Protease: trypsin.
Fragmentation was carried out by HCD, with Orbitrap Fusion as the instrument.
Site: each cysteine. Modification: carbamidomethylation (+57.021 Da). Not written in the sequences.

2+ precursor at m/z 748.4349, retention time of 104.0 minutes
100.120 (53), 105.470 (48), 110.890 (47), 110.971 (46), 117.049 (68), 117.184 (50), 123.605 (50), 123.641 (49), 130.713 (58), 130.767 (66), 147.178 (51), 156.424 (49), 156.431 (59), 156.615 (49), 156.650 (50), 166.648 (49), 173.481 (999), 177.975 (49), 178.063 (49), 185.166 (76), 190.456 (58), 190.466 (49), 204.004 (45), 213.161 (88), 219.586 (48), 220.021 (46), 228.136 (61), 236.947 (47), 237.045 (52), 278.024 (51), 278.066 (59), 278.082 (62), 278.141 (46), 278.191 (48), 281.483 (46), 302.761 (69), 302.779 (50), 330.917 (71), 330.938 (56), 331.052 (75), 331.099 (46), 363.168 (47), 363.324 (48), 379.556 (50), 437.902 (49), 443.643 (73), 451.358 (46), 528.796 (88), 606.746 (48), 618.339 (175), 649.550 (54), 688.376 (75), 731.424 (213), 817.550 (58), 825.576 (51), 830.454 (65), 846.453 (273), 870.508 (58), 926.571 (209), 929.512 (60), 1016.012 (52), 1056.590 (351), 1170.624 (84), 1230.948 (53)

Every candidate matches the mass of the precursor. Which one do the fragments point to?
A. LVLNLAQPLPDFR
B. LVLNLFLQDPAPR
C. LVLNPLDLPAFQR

(C)
Matched b and y ion counts: 4 for A, 4 for B and 7 for C.

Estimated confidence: very high
What each peak is: 185.166 -> a2 | 213.161 -> b2 | 528.796 -> y9++ | 618.339 -> y5 | 731.424 -> y6 | 846.453 -> y7 | 1056.590 -> y9 | 1170.624 -> y10